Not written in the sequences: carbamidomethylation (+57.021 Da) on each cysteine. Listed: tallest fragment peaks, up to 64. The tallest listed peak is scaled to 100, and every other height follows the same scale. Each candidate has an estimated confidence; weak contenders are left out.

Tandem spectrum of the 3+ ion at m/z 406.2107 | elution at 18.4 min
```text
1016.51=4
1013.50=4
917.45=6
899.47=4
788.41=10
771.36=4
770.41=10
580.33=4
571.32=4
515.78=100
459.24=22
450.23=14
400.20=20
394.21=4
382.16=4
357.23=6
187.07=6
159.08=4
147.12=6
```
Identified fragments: y(7)^2 459.24, y(8)^2 515.78, b(2) 187.07, y(6)-H2O 770.41, y(7)-H2O 899.47, y(7)-H2O^2 450.23, a(2) 159.08, parent-H2O^3 400.20
Candidates, best first:
1) GEIEQERIDK (possible, 60%)
Neutral mass: 1215.610 Da

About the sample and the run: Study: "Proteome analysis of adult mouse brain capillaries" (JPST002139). The sample analysed here came from Mus musculus. Recorded for this sample: time: adult. Digestion of the proteins employed trypsin. Instrument = TripleTOF 5600.